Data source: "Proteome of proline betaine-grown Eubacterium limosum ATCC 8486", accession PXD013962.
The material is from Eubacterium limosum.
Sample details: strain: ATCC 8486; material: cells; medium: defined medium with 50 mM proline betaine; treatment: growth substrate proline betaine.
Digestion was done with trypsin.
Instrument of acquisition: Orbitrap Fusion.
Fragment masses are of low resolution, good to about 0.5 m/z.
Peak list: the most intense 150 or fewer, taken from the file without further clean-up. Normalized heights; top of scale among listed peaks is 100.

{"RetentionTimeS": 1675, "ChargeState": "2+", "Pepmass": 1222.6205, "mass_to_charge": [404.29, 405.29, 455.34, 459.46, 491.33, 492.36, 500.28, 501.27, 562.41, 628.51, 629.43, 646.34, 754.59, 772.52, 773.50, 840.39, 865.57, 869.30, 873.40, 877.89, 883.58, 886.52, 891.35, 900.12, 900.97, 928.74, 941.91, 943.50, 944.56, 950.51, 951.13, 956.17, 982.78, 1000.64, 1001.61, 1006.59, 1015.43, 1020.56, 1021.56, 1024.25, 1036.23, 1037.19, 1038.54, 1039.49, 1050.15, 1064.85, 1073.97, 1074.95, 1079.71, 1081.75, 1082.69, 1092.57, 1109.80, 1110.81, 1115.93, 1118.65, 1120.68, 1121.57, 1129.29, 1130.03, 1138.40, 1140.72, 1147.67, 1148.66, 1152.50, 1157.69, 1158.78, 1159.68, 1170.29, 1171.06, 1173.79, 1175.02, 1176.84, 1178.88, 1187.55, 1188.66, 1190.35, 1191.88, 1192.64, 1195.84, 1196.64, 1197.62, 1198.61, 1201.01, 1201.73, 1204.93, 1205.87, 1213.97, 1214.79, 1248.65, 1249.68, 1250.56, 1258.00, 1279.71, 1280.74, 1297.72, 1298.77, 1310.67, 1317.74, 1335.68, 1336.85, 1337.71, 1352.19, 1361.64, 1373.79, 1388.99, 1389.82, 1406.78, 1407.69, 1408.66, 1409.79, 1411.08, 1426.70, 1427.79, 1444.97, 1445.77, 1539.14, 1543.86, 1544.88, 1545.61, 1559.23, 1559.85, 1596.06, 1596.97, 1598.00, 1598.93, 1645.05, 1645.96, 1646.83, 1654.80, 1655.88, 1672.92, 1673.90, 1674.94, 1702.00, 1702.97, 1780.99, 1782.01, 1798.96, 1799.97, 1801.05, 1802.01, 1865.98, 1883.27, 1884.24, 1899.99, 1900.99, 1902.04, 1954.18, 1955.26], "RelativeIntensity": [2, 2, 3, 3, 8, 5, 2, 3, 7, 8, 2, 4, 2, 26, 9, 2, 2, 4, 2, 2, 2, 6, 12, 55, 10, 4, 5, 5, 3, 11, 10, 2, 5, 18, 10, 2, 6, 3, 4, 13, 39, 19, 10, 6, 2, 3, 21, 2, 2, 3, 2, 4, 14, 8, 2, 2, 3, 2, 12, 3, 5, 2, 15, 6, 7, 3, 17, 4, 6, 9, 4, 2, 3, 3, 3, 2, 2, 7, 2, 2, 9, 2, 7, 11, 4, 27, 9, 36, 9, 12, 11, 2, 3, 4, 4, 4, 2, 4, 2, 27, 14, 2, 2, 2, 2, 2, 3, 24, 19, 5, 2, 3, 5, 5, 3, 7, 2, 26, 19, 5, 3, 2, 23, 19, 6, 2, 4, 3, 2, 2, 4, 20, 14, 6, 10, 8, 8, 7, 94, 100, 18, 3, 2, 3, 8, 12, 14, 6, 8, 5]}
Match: VAQVFTPGTHASTFGGNPLASAASR (confidence 99%)
Mods: none
Theoretical neutral mass: 2443.2244 Da
Explained intensity: 59%
Species: Eubacterium limosum
Peak identities: [(404.29, "y4"), (491.33, "y5 +S"), (562.41, "y6 +A"), (886.52, "y9 +NPL"), (943.50, "y10 +G"), (1000.64, "y11 +G"), (1147.67, "y12 +F"), (1248.65, "y13 +T"), (1335.68, "y14 +S"), (1406.78, "y15 +A"), (1543.86, "y16 +H"), (1702.00, "y18 +GT"), (1798.96, "y19 +P"), (900.12, "y19 2+"), (1899.99, "y20 +T"), (950.51, "y20 2+"), (1024.25, "y21 2+ +F"), (646.34, "b6"), (1038.54, "b10"), (1109.80, "b11 +A"), (1196.64, "b12 +S"), (1297.72, "b13 +T"), (1672.92, "b17"), (1954.18, "b20 +PLA"), (754.59, "y8-H2O"), (1317.74, "y14-H2O"), (1389.82, "y15-NH3"), (1780.99, "y19-H2O"), (628.51, "b6-H2O"), (883.58, "b9-H2O"), (1020.56, "b10-H2O"), (1021.56, "b10-NH3"), (1092.57, "b11-NH3"), (1279.71, "b13-H2O"), (1426.70, "b14-H2O"), (1654.80, "b17-H2O"), (1655.88, "b17-NH3"), (1865.98, "b19-NH3"), (1081.75, "a11"), (772.52, "y8 or a8"), (1213.97, "p-H2O 2+"), (944.56, "y10 iso1"), (1001.61, "y11 iso1"), (1039.49, "b10 iso1"), (1110.81, "b11 iso1"), (1148.66, "y12 iso1"), (1197.62, "b12 iso1"), (1249.68, "y13 iso1"), (1298.77, "b13 iso1"), (1336.85, "y14 iso1"), (1407.69, "y15 iso1"), (1544.88, "y16 iso1"), (1673.90, "b17 iso1"), (1702.97, "y18 iso1"), (1799.97, "y19 iso1"), (1900.99, "y20 iso1"), (1955.26, "b20 iso1")]